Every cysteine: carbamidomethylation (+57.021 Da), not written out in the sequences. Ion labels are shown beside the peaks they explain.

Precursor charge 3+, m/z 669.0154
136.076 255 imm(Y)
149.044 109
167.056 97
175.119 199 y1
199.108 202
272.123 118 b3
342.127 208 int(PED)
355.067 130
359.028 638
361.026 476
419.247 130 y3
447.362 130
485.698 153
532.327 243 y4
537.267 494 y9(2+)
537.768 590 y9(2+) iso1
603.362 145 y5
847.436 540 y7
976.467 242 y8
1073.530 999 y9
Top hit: VGDLLASYIPEDEALMLR
Confidence in the match: 90%
Molecular formula: C89H145N21O29S
Mass error: +0.3 ppm
Intensity explained: 68%
Cleavages seen: 8 of 17
From protein: Sodium channel modifier 1 (SCNM1, Q9BWG6)
Protein's organism: Homo sapiens
Observed mass: 2004.024 Da
Order taken from the database: V1-D3, L4-I9, D12-E13, M16-L17

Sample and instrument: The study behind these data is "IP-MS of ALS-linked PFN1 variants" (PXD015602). Organism: Homo sapiens. Sample conditions: extract: immunoprecipitation of PFN1; genotype: wild-type PFN1. Enzyme used for proteolysis: trypsin. Spectra were acquired by HCD fragmentation; the instrument was Q Exactive.